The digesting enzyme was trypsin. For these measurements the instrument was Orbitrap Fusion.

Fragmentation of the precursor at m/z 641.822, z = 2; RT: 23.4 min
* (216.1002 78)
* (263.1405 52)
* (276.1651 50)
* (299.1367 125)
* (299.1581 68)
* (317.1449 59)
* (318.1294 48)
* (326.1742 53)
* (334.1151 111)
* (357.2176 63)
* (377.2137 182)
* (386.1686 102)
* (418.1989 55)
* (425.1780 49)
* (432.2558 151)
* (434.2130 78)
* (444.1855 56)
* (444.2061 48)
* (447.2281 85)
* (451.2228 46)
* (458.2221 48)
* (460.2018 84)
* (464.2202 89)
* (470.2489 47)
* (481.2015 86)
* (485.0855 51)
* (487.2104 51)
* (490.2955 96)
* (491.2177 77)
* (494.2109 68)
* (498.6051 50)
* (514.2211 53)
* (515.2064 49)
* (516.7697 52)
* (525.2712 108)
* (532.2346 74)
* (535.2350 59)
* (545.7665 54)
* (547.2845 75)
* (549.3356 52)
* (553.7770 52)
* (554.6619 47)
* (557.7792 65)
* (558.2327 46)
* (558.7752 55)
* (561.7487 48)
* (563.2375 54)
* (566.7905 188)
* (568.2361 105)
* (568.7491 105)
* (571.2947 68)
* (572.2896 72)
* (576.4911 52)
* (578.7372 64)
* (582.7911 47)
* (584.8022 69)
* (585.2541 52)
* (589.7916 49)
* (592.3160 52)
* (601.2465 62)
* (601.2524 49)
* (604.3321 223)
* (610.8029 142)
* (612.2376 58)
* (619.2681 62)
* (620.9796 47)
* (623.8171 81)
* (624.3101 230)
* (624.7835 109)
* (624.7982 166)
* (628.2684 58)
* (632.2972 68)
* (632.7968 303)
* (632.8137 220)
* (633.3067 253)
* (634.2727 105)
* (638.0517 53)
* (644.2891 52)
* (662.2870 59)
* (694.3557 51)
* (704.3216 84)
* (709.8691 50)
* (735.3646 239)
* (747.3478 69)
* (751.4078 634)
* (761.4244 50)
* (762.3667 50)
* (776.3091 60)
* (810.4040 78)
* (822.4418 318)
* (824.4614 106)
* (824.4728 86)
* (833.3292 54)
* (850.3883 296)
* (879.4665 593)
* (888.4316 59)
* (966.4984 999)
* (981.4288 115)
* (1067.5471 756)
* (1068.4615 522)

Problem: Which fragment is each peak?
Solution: 276.1651: y2; 377.2137: y3; 490.2955: y4; 751.4078: y6; 822.4418: y7; 879.4665: y8; 966.4984: y9; 1067.5471: y10; 584.8022: y11^2; 216.1002: b2; 317.1449: b3; 532.2346: b6; 525.2712: y10-H2O^2; 299.1367: b3-H2O; 386.1686: b4-H2O; 514.2211: b6-H2O; 515.2064: b6-NH3; 632.8137: precursor-H2O^2; 633.3067: precursor-NH3^2

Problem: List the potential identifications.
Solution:
1) NTTSGAFNITTR [near certain]
Likely also present: TISMDSTDGLSR, charge 2, m/z 641.80; its peaks: 432.2558: y4; 547.2845: y5; 735.3646: y7; 850.3883: y8; 981.4288: y9; 1068.4615: y10